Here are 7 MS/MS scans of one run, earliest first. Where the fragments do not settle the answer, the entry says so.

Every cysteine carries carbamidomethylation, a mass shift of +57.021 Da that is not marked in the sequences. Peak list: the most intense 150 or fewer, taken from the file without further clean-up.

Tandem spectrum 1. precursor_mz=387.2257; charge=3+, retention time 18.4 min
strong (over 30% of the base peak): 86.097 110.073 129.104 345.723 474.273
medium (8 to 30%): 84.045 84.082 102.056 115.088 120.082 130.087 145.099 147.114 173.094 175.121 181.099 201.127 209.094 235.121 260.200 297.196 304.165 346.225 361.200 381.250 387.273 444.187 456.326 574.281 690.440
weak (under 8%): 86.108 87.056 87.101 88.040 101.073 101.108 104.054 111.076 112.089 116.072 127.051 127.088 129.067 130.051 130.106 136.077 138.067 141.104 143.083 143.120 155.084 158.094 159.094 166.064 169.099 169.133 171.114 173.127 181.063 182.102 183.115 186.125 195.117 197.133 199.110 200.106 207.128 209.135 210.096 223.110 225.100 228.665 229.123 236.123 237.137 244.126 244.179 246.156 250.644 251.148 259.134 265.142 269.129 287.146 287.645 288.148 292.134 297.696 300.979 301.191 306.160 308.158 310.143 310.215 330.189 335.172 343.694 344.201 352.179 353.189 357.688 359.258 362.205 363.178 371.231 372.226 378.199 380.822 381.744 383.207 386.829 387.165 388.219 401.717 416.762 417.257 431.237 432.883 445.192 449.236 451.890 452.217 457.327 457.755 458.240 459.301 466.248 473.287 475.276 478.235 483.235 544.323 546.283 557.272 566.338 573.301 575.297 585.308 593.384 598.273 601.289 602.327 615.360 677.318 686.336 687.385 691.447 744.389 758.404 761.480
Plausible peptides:
1) EPTAAPHPVLK | very strong
Precursor mass error: +13.4 ppm
Cleavages seen: 7 of 10
Order not shown by the fragments: E1-T3, P8-V9
Annotation: L/I immonium = 86.097, H immonium = 110.073, y1-H2O = 129.104, y6++ = 345.723, y4 = 456.326, b2-H2O = 209.094, E-H2O immonium = 84.045, K-NH3 immonium = 84.082, y1 = 147.114, a1 = 102.056, y6 = 690.440, y5++ = 297.196, y6++ isotope = 346.225, y1-NH3 = 130.087, y2 = 260.200, y5 = 593.384, b3-H2O = 310.143, y6 isotope = 691.447, y7 = 761.480, L/I immonium isotope = 87.101, internal-APH = 306.160, internal-PTAAPH = 575.297, y4 isotope = 457.327, y8++ = 416.762, y4++ = 228.665, y5++ isotope = 297.696, b5-H2O = 452.217, a2 = 199.110, b2-H2O isotope = 210.096, internal-PVL = 310.215, K immonium = 101.108, b7-H2O = 686.336, H immonium isotope = 111.076, y1-H2O isotope = 130.106

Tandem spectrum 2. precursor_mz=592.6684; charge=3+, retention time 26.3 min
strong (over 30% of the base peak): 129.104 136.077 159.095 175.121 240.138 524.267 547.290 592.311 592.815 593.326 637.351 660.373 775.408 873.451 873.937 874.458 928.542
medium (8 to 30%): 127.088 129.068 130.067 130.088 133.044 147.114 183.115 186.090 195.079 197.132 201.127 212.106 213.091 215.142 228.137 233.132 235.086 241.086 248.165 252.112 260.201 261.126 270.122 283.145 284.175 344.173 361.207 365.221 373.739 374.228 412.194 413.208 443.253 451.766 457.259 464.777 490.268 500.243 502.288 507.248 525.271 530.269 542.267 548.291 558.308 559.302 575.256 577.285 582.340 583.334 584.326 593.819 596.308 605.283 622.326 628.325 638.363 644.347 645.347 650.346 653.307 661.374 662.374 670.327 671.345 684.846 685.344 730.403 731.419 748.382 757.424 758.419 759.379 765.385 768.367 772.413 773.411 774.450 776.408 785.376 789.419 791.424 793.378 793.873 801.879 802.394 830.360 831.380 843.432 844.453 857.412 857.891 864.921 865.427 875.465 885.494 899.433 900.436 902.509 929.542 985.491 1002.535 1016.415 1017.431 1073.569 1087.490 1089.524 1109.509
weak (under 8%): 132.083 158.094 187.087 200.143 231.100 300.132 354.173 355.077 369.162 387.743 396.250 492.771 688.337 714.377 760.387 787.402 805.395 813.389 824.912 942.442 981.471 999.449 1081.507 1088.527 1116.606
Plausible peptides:
1) K[+43.0058]TKPYIQVDIGGGQTK | weak
2) KTK[+43.0058]PYIQVDIGGGQTK | very weak
Annotation (top candidate): y6 = 547.290, y1-H2O = 129.104, Y immonium = 136.077, y8 = 775.408, y7 = 660.373, y8 isotope = 776.408, y6 isotope = 548.291, y1 = 147.114, y7 isotope = 661.374, b3++ = 201.127, b6-NH3 = 757.424, y5 = 490.268, b5-NH3 = 644.347, b6 = 774.450, y2 = 248.165, b7++ = 451.766, b7-NH3 = 885.494, b5-NH3 isotope = 645.347, y11++ = 558.308, internal-IGG = 228.137, b7-NH3++ = 443.253, y1-NH3 = 130.088, y10-NH3 = 985.491, b7 = 902.509, y7 2nd isotope = 662.374, y6-NH3 = 530.269, y10 = 1002.535, y10-H2O++ = 492.771, b9 = 1116.606, internal-GGGQ = 300.132

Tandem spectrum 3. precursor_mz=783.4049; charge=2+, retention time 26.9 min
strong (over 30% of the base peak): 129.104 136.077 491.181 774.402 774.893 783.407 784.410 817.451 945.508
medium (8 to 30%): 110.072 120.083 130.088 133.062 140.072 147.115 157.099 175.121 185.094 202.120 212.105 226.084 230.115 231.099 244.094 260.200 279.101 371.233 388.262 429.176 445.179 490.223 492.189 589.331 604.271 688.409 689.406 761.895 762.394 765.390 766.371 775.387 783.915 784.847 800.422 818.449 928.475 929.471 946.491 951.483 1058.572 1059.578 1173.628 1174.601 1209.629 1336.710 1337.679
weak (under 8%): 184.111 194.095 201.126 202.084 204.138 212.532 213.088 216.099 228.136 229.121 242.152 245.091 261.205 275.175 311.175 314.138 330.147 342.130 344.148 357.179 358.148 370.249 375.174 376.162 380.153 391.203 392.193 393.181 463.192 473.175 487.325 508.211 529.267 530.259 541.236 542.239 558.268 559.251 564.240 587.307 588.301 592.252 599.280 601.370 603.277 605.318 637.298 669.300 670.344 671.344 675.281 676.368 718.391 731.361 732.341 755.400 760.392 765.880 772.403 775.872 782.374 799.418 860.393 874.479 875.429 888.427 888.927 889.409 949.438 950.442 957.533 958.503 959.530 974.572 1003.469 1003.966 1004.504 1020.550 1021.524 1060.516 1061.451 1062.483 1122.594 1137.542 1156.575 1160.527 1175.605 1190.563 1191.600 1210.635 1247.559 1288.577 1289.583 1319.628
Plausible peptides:
1) QTYDLQESNVQLK | very strong
Precursor mass error: +14.0 ppm
Cleavages seen: 11 of 12
Order not shown by the fragments: Q1-T2
Annotation: precursor++ = 783.407, Y immonium = 136.077, b4-NH3 = 491.181, precursor-H2O++ = 774.402, y7 = 817.451, y1-H2O = 129.104, precursor-NH3++ = 774.893, y8 = 945.508, y1 = 147.115, y6 = 688.409, y8-NH3 = 928.475, y2 = 260.200, precursor-NH3++ isotope = 775.387, b2 = 230.115, y11 = 1336.710, internal-YD = 279.101, y10 = 1173.628, precursor++ isotope = 783.915, b2-H2O = 212.105, y7 isotope = 818.449, y3 = 388.262, y1-NH3 = 130.088, a2 = 202.120, y8-NH3 isotope = 929.471, y3-NH3 = 371.233, y6 isotope = 689.406, b5-NH3 = 604.271, y7-NH3 = 800.422, y4 = 487.325, b3-NH3 = 376.162, y3-H2O = 370.249, internal-DL-CO = 201.126, b3-H2O = 375.174, internal-DLQ = 357.179, y5 = 601.370, b2-NH3 = 213.088, b4 = 508.211, internal-DL = 229.121, b9-H2O = 1061.451, internal-LQ = 242.152, b3 = 393.181, internal-TYD = 380.153, b11-H2O = 1288.577, b11-H2O isotope = 1289.583, b6-NH3 = 732.341, b10-H2O = 1160.527, y10-NH3 = 1156.575, b5-H2O = 603.277, internal-SN = 202.084, y2 isotope = 261.205, internal-VQ = 228.136, b7-H2O = 860.393, y10++ = 587.307

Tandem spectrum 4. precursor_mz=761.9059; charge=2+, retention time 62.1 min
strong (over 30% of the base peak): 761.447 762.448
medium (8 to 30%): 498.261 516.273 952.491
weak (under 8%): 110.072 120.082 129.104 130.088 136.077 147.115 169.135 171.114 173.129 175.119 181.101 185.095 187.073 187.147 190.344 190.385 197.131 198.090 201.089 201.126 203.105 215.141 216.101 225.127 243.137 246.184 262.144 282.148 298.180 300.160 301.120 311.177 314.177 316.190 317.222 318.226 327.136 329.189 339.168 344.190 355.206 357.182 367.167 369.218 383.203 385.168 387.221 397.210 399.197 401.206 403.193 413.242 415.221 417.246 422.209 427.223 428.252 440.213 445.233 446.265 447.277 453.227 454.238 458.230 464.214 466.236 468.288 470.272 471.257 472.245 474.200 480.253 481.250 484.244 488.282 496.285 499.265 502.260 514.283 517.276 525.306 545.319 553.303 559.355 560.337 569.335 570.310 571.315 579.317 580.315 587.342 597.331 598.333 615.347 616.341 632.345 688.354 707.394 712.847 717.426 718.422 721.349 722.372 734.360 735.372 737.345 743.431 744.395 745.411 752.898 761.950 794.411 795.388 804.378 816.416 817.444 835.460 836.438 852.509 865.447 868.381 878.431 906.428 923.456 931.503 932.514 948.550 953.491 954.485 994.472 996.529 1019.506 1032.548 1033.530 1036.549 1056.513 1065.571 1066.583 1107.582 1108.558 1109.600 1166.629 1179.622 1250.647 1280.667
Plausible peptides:
1) EINTISASFGGLASR | very strong
Precursor mass error: +12.2 ppm
Cleavages seen: 9 of 14
Order not shown by the fragments: E1-I2, F9-G11, L12-S14
Annotation: y10 = 952.491, y4 = 446.265, y10 isotope = 953.491, a2 = 215.141, b2 = 243.137, b4-H2O = 440.213, y8 = 794.411, F immonium = 120.082, y9 = 865.447, y1 = 175.119, y11 = 1065.571, b5-H2O = 553.303, b8 = 816.416, b4 = 458.230, y7 = 707.394, y11 isotope = 1066.583, b3 = 357.182, y12 = 1166.629, y13 = 1280.667, b3-H2O = 339.168, a3 = 329.189, precursor-H2O++ = 752.898, b2-H2O = 225.127

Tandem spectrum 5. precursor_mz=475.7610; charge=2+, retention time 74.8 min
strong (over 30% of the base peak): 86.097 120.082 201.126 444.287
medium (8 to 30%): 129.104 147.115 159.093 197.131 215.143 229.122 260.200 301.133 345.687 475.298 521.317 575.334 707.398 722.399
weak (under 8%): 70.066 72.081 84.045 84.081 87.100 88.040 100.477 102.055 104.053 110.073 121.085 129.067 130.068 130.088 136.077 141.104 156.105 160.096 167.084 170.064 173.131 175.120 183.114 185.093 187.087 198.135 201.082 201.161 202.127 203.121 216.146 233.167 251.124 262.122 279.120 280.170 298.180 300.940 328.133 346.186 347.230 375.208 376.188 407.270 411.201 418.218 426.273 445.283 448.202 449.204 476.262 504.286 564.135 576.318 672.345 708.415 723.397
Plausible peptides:
1) DLFMPSLK | strong
2) DIFMPSLK | very weak
Precursor mass error: +13.8 ppm
Cleavages seen: 6 of 7
Order not shown by the fragments: D1-L2
Annotation (top candidate): a2 = 201.126, y4 = 444.287, L/I immonium = 86.097, F immonium = 120.082, y6 = 722.399, y1 = 147.115, b2 = 229.122, y5 = 575.334, y2 = 260.200, y1-H2O = 129.104, y6 isotope = 723.397, y1-NH3 = 130.088, internal-FM-CO = 251.124, K-NH3 immonium = 84.081, P immonium = 70.066, a2 isotope = 202.127, internal-PSL-H2O = 280.170, y4-H2O = 426.273, internal-PSL = 298.180, b3 = 376.188, internal-FM = 279.120, y3 = 347.230, internal-PS = 185.093, F immonium isotope = 121.085, internal-PS-H2O = 167.084, M immonium = 104.053, L/I immonium isotope = 87.100, a1 = 88.040

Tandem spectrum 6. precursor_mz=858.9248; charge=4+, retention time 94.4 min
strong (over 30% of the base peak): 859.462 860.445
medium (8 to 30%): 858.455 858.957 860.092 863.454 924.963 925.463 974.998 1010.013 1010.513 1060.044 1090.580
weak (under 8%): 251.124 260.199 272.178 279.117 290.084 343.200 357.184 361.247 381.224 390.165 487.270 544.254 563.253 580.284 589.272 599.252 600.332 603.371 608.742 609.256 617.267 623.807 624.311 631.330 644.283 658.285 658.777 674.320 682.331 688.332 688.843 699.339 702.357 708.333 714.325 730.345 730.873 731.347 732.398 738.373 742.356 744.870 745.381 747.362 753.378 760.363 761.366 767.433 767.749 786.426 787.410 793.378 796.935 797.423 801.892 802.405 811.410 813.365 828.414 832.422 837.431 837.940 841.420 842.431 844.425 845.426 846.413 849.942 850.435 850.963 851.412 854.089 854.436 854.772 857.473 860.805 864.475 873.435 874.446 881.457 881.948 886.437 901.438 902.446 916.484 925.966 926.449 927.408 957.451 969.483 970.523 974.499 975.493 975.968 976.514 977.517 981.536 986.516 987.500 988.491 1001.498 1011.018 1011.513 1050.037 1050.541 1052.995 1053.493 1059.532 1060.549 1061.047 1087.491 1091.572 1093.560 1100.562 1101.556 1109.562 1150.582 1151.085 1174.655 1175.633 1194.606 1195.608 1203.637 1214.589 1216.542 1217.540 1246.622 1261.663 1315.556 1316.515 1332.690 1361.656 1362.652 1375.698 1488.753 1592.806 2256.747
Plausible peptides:
1) ANEFHDVNCEVVAVSVDSHFS[-18.0106]HLAWINTPR | very weak
2) ANEFHDVNCEVVAVSVD[-18.0106]SHFSHLAWINTPR | very weak
3) ANEFHDVNCEVVAVSVDS[-18.0106]HFSHLAWINTPR | very weak
Annotation (top candidate): y18++ isotope = 1010.513, y18++ = 1010.013, y16++ isotope = 925.463, y17++ isotope = 974.998, y9-NH3 = 1090.580, y16++ = 924.963, y17++ = 974.499, y18++ 2nd isotope = 1011.018, y19++ = 1059.532, y17++ 2nd isotope = 975.493, y16++ 2nd isotope = 925.966, y18++ 3rd isotope = 1011.513, b11 = 1315.556, y6 = 786.426, b10++ = 608.742, b11++ = 658.285, b8 = 927.408, b7 = 813.365, y15++ = 881.457, y20-NH3++ = 1100.562, y18-NH3++ = 1001.498, y4 = 487.270, y12++ = 730.873, b5 = 599.252, y2 = 272.178

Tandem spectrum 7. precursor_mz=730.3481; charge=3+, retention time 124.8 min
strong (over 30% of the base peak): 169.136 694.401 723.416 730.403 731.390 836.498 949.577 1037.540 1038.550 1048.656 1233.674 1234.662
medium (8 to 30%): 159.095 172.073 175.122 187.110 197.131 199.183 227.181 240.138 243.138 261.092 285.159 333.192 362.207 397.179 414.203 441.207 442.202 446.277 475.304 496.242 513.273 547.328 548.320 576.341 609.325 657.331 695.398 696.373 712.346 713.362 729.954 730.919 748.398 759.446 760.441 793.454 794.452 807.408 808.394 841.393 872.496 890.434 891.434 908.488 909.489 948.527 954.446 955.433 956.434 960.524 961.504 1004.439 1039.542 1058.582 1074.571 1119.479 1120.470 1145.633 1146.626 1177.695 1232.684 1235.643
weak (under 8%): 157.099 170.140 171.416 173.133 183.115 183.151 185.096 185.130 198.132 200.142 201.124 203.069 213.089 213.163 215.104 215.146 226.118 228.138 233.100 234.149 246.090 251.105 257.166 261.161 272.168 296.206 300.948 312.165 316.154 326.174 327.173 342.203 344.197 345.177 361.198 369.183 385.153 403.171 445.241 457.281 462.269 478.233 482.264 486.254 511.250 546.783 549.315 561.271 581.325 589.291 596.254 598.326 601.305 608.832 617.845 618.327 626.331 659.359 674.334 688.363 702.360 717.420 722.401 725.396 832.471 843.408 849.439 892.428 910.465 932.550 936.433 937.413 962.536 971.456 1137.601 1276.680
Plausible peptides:
1) FPLSPDWQVDYESYTWR | strong
Precursor mass error: +14.7 ppm
Cleavages seen: 10 of 16
Order not shown by the fragments: F1-S4, P5-D6, S13-T15
Annotation: b8-NH3 = 954.446, y5 = 712.346, y1 = 175.122, b6 = 657.331, y8 = 1119.479, W immonium = 159.095, y6 = 841.393, y7 = 1004.439, b8 = 971.456, b4 = 445.241, b7 = 843.408, y2 = 361.198

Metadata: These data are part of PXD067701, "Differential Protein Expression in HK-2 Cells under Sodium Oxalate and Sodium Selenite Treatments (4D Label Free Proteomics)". Organism of origin: Homo sapiens. Sample details: strain: HK-2; material: cells. Digestion enzyme: trypsin. The peptide ions were fragmented by HCD; the mass spectrometer was Q Exactive.